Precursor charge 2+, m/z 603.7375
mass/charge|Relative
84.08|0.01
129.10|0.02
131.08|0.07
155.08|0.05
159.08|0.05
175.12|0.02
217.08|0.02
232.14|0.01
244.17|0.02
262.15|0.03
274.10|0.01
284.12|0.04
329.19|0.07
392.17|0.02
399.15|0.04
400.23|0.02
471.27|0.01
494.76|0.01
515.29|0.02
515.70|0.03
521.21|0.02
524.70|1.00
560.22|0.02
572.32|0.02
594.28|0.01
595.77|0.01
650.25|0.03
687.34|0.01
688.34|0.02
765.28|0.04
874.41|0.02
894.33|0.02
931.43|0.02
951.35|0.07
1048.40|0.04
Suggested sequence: SAPGEDEEC[Carbamidomethyl]GR - 0.99
Mods: carbamidomethylation on C9
Formula: C45H71N15O22S
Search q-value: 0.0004
Protein match: Sortilin (SORT1, Q99523)
Location: 78-88
Stretches of unproven order: none
Marked peaks: 131.08 (a2), 155.08 (internal PG), 159.08 (b2), 175.12 (y1), 232.14 (y2), 284.12 (internal PGE), 392.17 (y3), 399.15 (internal PGED), 515.70 (y9-18^2+), 521.21 (y4), 524.70 (y9^2+), 560.22 (y10^2+), 650.25 (y5), 765.28 (y6), 894.33 (y7), 951.35 (y8), 1048.40 (y9)
Likely co-fragmented peptide: GDTGGEDTAAPGR [z=2] - 274.10 (b3), 329.19 (y3), 400.23 (y4), 471.27 (y5), 572.32 (y6), 687.34 (y7)

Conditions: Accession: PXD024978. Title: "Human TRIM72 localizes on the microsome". Source organism: Homo sapiens. Sample conditions: strain: HEK293T; material: TRIM72-bound microvesicle fraction (size exclusion chromatography); genotype: overexpression of 2xStrep-tagged human TRIM72; time: 48 h after transfection; extract: streptactin affinity purification and size exclusion fraction, FASP digest. The sample was digested using trypsin. Recorded with HCD fragmentation (instrument: Q Exactive).